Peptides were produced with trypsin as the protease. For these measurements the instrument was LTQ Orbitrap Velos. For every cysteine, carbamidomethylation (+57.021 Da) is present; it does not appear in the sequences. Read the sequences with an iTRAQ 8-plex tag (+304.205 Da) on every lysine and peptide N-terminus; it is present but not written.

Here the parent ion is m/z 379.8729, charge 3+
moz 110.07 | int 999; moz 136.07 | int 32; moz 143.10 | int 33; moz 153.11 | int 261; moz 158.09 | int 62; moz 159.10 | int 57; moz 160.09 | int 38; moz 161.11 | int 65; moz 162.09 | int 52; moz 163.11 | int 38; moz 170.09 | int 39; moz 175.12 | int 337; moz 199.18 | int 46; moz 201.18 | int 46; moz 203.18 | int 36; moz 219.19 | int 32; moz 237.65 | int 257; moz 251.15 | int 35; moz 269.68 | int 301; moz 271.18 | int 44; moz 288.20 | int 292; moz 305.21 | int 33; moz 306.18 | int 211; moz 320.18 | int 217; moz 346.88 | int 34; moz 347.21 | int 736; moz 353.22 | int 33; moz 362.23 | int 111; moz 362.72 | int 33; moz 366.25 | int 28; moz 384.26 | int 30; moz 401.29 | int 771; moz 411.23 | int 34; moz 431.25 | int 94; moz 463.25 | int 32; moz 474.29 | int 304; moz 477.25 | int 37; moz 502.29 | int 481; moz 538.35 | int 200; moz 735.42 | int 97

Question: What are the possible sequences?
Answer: GS(ph)AHLIR
Estimated confidence: near certain

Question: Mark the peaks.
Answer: 175.12 [y1] | 288.20 [y2] | 401.29 [y3] | 538.35 [y4] | 269.68 [y4(2+)] | 362.23 [b1] | 158.09 [y1-NH3] | 271.18 [y2-NH3] | 384.26 [y3-NH3] | 431.25 [b2-H3PO4] | 502.29 [b3-H3PO4] | 320.18 [b4-H3PO4(2+)] | 347.21 [parent-H3PO4(3+)] | 251.15 [int(HL)] | 110.07 [imm H] | 305.21 [tag ion]